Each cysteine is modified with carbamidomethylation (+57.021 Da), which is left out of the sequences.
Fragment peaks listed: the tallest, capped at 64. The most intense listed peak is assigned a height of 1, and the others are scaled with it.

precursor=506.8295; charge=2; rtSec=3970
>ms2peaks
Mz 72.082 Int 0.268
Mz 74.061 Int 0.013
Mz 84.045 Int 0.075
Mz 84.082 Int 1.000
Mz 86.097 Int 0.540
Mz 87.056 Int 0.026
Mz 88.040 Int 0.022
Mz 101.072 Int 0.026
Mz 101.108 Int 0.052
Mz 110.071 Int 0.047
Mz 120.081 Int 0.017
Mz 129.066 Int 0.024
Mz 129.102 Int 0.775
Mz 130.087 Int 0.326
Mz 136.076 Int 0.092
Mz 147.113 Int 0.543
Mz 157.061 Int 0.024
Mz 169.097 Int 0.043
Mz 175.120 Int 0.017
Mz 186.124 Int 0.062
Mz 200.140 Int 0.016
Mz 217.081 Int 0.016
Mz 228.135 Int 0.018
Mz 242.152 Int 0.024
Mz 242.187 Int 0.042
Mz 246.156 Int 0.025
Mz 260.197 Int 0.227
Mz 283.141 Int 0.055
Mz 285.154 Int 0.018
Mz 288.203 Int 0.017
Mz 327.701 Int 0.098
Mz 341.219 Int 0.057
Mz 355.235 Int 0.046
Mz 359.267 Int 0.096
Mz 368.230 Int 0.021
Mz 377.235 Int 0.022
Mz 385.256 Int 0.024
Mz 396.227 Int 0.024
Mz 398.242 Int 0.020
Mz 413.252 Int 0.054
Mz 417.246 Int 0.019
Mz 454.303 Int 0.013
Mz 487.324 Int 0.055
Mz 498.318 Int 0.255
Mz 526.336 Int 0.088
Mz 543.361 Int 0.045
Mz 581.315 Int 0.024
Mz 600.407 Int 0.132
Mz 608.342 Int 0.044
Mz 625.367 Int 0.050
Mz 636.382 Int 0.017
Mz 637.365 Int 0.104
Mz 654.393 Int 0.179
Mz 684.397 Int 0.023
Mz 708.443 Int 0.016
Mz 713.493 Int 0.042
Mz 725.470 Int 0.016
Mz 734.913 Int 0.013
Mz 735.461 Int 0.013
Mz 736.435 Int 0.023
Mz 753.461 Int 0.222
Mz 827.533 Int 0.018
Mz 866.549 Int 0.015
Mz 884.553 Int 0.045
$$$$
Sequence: KGNLLQVIK
Estimated probability: 99%
Chemical formula: C46H85N13O12; Calculated monoisotopic mass: 1011.6441 Da; Error: +0.4 ppm; Protein match: Uridylate kinase (pyrH, P56106); Stretches of unproven order: none
Fragment matches:
| m/z | ion |
|---|---|
| 147.11 | y1 |
| 260.20 | y2 |
| 359.27 | y3 |
| 487.32 | y4 |
| 600.41 | y5 |
| 713.49 | y6 |
| 827.53 | y7 |
| 884.55 | y8 |
| 186.12 | b2 |
| 413.25 | b4 |
| 526.34 | b5 |
| 654.39 | b6 |
| 327.70 | b6^2 |
| 753.46 | b7 |
| 377.24 | b7^2 |
| 866.55 | b8 |
| 129.10 | y1-H2O |
| 130.09 | y1-NH3 |
| 242.19 | y2-H2O |
| 169.10 | b2-NH3 |
| 283.14 | b3-NH3 |
| 396.23 | b4-NH3 |
| 636.38 | b6-H2O |
| 637.37 | b6-NH3 |
| 736.44 | b7-NH3 |
| 368.23 | b7-H2O^2 |
| 101.11 | a1 |
| 385.26 | a4 |
| 725.47 | a7 |
| 498.32 | p-NH3^2 |
| 200.14 | NL-CO internal |
| 228.14 | NL internal |
| 242.15 | LQ internal |
| 285.15 | GNL internal |
| 341.22 | NLL internal |
| 355.24 | LLQ internal |
| 398.24 | GNLL internal |
| 454.30 | LLQV internal |
| 72.08 | imm V |
| 84.05 | imm Q-NH3 |
| 84.08 | imm K-NH3 |
| 86.10 | imm L/I |
| 87.06 | imm N |
| 101.07 | imm Q |

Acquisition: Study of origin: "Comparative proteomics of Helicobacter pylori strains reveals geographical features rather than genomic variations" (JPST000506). Sample details: organism: Helicobacter pylori. The digest was prepared with trypsin.